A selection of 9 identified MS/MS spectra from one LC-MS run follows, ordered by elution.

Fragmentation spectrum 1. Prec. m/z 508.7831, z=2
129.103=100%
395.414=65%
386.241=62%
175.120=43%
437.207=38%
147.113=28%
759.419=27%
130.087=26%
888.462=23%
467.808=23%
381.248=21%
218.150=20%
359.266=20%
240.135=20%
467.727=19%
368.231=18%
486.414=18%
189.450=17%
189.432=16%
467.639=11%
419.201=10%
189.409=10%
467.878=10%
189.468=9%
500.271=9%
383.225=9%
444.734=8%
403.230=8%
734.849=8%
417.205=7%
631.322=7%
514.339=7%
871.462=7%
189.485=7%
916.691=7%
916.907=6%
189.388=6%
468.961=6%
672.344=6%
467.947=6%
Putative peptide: KENMKPAAK (almost certain)
Precursor mass error: +3.1 ppm | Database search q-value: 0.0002
Peak annotations:
m/z 129.103: y1-H2O
m/z 130.087: y1-NH3
m/z 147.113: y1
m/z 218.150: y2
m/z 240.135: b2-H2O
m/z 368.231: y4-H2O
m/z 386.241: y4
m/z 444.734: y8++
m/z 500.271: parent-NH3++
m/z 514.339: y5
m/z 631.322: b5
m/z 759.419: y7
m/z 888.462: y8

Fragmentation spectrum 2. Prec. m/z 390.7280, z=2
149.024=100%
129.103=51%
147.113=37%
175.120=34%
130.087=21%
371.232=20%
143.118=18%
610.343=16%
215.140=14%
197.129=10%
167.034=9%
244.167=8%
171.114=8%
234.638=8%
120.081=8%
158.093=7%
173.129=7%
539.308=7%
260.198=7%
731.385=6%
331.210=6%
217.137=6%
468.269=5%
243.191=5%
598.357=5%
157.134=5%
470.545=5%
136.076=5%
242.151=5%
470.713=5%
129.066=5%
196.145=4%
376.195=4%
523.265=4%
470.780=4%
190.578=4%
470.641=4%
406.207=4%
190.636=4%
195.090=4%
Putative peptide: GIAAHGVR (almost certain)
Precursor mass error: +1.6 ppm | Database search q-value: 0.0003
Peak annotations:
m/z 143.118: a2
m/z 158.093: y1-NH3
m/z 171.114: b2
m/z 175.120: y1
m/z 234.638: y4++
m/z 242.151: b3
m/z 331.210: y3
m/z 468.269: y4
m/z 539.308: y5
m/z 610.343: y6

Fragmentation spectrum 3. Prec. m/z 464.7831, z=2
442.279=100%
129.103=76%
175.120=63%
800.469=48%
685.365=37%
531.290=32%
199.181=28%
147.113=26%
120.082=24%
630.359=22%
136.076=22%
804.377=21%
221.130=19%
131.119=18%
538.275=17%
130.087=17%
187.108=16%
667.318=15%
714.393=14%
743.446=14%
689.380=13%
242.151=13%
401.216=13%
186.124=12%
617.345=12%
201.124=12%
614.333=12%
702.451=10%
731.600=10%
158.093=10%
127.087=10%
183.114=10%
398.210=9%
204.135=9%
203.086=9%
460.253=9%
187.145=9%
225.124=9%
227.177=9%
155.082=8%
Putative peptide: KGLVAVGER (almost certain)
Precursor mass error: +1.6 ppm | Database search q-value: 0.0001
Peak annotations:
m/z 158.093: y1-NH3
m/z 175.120: y1
m/z 186.124: b2
m/z 460.253: y4
m/z 531.290: y5
m/z 630.359: y6
m/z 743.446: y7
m/z 800.469: y8

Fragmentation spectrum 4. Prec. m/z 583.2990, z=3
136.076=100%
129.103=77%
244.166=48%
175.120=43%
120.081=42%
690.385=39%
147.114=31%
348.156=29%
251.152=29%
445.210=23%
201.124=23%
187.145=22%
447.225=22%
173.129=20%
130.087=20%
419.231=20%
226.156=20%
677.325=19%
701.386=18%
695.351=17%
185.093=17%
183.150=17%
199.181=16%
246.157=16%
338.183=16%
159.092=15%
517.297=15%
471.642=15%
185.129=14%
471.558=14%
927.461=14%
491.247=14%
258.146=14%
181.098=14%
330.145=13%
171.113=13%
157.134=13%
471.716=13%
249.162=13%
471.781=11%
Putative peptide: LHPTYTVDMPSYVPK (highly likely)
Precursor mass error: +5.8 ppm | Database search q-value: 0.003
Peak annotations:
m/z 129.103: y1-H2O
m/z 130.087: y1-NH3
m/z 136.076: imm. Y
m/z 147.114: y1
m/z 226.156: y2-H2O
m/z 244.166: y2
m/z 251.152: b2
m/z 330.145: internal PSY-H2O
m/z 348.156: internal PSY
m/z 447.225: internal PSYV
m/z 690.385: y6
m/z 695.351: b6-H2O
m/z 927.461: b8

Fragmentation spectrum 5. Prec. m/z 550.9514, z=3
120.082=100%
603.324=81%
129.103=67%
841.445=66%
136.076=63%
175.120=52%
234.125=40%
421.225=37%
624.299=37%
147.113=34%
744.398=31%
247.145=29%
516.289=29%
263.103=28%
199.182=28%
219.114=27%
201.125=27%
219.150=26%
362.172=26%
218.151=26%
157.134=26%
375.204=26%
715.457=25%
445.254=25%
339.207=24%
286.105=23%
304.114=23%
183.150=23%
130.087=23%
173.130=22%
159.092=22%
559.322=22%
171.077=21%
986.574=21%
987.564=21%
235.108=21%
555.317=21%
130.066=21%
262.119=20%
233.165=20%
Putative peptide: STDFVFIPPEGKDAK (highly likely)
Precursor mass error: +1.4 ppm | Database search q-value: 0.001
Peak annotations:
m/z 120.082: imm. F
m/z 129.103: y1-H2O
m/z 130.087: y1-NH3
m/z 147.113: y1
m/z 171.077: b2-H2O
m/z 201.125: y2-NH3
m/z 218.151: y2
m/z 286.105: b3-H2O
m/z 304.114: b3
m/z 362.172: internal DFV
m/z 421.225: y8++
m/z 624.299: internal PPEGKD
m/z 744.398: y7
m/z 841.445: y8
Another precursor seems to contribute: NFILDQTNVSAAAQR (3+), giving y1 175.120, b2 262.119, b3 375.204, y4 445.254, y5 516.289, y6 603.324

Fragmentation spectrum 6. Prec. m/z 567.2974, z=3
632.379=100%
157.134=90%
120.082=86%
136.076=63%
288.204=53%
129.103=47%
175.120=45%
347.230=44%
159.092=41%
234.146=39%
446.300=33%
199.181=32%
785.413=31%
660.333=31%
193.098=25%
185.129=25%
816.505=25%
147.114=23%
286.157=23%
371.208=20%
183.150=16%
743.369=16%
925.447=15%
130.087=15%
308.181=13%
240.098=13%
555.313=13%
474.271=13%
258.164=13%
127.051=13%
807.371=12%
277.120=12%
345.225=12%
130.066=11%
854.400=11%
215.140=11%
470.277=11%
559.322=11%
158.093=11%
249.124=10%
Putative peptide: LIEQAPIQM[Oxidation]GEEAVR (highly likely)
Precursor mass error: +5.5 ppm | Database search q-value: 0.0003
Peak annotations:
m/z 158.093: y1-NH3
m/z 175.120: y1
m/z 199.181: a2
m/z 345.225: y3
m/z 474.271: y4
m/z 555.313: b5
m/z 660.333: y6
m/z 743.369: y7-CH4SO
m/z 807.371: y7

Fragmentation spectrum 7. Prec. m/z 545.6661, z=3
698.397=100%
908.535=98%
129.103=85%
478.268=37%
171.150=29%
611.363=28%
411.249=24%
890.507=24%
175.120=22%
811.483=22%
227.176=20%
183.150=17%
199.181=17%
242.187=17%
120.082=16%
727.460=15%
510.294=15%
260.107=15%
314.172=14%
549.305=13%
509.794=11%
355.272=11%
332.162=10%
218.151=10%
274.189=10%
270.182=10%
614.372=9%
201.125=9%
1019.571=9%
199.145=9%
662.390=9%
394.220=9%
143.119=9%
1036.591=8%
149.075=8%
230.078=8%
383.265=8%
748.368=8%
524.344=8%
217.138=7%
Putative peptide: LKLLMQPLSSIHVR (almost certain)
Precursor mass error: +3.9 ppm | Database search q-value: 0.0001
Peak annotations:
m/z 175.120: y1
m/z 199.181: internal LL-CO
m/z 201.125: internal LS
m/z 227.176: internal LL
m/z 242.187: b2
m/z 260.107: internal MQ
m/z 274.189: y2
m/z 355.272: b3
m/z 394.220: y3-NH3
m/z 411.249: y3
m/z 509.794: y9-H2O++
m/z 611.363: y5
m/z 698.397: y6
m/z 727.460: b6
m/z 811.483: y7
m/z 908.535: y8
m/z 1019.571: y9-NH3
m/z 1036.591: y9
Another precursor seems to contribute: VVDLLAPYAK (2+), giving b2 199.145, y2 218.151, b3 314.172, y4 478.268, y5 549.305, y6 662.390, y8 890.507

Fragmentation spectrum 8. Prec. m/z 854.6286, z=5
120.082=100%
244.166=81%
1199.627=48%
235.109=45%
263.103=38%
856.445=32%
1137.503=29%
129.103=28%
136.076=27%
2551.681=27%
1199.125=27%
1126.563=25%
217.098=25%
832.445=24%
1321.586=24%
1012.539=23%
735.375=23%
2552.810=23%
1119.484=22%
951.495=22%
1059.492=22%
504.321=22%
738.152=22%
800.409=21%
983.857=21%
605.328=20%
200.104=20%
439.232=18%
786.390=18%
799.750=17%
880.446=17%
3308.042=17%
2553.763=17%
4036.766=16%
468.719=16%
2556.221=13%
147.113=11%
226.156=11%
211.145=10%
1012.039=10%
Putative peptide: FDGSENRPFSPSPLNNISSTVTVKNNQETM[Oxidation]IKTDFLPK (highly likely)
Precursor mass error: +0.2 ppm | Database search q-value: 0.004
Peak annotations:
m/z 120.082: imm. F
m/z 129.103: y1-H2O
m/z 147.113: y1
m/z 211.145: internal PL
m/z 226.156: y2-H2O
m/z 235.109: a2
m/z 244.166: y2
m/z 263.103: b2
m/z 439.232: internal PLNN
m/z 504.321: y4
m/z 605.328: y10++
m/z 799.750: y21+++
m/z 1012.039: y17++
m/z 1012.539: y27+++
m/z 1119.484: b10-H2O
m/z 1137.503: b10
m/z 1199.125: y21++
m/z 1199.627: y21++ M+1
m/z 1321.586: b12

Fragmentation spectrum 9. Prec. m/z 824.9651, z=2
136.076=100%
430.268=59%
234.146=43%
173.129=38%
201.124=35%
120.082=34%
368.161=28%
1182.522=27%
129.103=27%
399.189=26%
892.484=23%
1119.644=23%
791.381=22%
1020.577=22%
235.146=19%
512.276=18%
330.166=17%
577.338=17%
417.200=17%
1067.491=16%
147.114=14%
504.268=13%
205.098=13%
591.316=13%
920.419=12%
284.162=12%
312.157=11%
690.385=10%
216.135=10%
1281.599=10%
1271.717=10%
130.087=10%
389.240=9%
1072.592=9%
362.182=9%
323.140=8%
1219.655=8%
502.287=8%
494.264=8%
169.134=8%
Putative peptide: SLESIVKSEVFPVSK (almost certain)
Precursor mass error: +4.4 ppm | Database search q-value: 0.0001
Peak annotations:
m/z 120.082: imm. F
m/z 129.103: y1-H2O
m/z 130.087: y1-NH3
m/z 147.114: y1
m/z 173.129: a2
m/z 201.124: b2
m/z 216.135: y2-H2O
m/z 234.146: y2
m/z 284.162: internal PVS
m/z 312.157: b3-H2O
m/z 330.166: b3
m/z 399.189: b4-H2O
m/z 417.200: b4
m/z 430.268: y4
m/z 512.276: b5-H2O
m/z 577.338: y5
m/z 892.484: y8
m/z 1020.577: y9
m/z 1072.592: b10
m/z 1119.644: y10
m/z 1219.655: b11

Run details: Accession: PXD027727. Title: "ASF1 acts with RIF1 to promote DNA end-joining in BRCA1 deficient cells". This one is from Homo sapiens. Sample details: strain: HEK293T; material: cells; genotype: SFB tag knock-in at endogenous RIF1 N-terminus; treatment: bait: SFB-RIF1; extract: chromatin fraction, tandem affinity purification. Protein cleavage by trypsin. For these measurements the instrument was Q Exactive HF and fragmentation was done by HCD.